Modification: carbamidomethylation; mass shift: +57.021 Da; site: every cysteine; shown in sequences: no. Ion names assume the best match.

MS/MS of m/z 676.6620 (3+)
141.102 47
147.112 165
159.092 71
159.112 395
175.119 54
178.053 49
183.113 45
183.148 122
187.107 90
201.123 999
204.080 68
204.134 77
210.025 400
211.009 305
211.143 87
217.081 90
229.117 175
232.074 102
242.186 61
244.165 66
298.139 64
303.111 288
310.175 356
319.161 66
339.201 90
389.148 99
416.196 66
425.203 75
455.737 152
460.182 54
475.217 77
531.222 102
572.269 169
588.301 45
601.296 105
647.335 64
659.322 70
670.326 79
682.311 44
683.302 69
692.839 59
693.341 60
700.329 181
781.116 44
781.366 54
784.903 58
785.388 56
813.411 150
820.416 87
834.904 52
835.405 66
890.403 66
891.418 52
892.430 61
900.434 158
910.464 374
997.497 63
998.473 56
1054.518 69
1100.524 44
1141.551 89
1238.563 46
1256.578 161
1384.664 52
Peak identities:
  147.112 y1
  310.175 y2
  425.203 y3
  572.269 y4
  700.329 y5
  813.411 y6
  910.464 y7
  455.737 y7++
  997.497 y8
  1054.518 y9
  1141.551 y10
  1256.578 y11
  1384.664 y12
  692.839 y12++
  784.903 y14++
  820.416 y15++
  900.434 y16++
  229.117 b2
  389.148 b3
  460.182 b4
  531.222 b5
  682.311 y5-H2O
  683.302 y5-NH3
  1238.563 y11-H2O
  201.123 a2
  183.148 int. PL-CO
  204.080 int. CA-CO
  211.143 int. PL
  232.074 int. CA
  242.186 int. LK
  303.111 int. CAA
  339.201 int. PLQ
  416.196 int. ICAA
  601.296 int. PLQFD
  693.341 y12++ iso1
Peptide call: DICAALKDSGSPLQFDYK
P(correct): 99%
PTMs: only the fixed ones
Formula: C89H138N22O30S
Mass error: -1.4 ppm
Bonds covered: 16 of 17
Source protein: Ribosomal RNA processing protein 1 homolog B (Rrp1b, Q91YK2)
Position in protein: 277-294

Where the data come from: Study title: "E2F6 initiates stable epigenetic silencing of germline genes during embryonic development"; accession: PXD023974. The sample originates from Mus musculus. Recorded on Q Exactive Plus.